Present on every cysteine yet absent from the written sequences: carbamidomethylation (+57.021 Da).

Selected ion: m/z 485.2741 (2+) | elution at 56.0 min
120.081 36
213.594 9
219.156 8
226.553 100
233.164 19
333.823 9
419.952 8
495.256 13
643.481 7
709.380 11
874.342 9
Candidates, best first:
1. LFTLYNAK - high
Monoisotopic mass: 968.5331 Da
Error: +0.5 ppm
Explained intensity: 35%
Cleavages seen: 2 of 7
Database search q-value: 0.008
Protein match: EF-hand domain-containing protein (SAMN02745226_01306, A0A1M7SVZ7)
Protein positions: 409-416
Peak identities:
- 120.081: imm F
- 233.164: a2
- 495.256: y4
- 709.380: y6

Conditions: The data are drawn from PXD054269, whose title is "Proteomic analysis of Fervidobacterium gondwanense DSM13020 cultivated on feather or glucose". The biological material was derived from Fervidobacterium gondwanense DSM 13020. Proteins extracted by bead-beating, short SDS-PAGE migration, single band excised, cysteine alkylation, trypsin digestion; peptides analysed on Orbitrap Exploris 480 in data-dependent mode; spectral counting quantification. Recorded for this sample: strain: DSM 13020; genome: CP126501. The proteins underwent trypsin digestion. For these measurements the instrument was Orbitrap Exploris 480.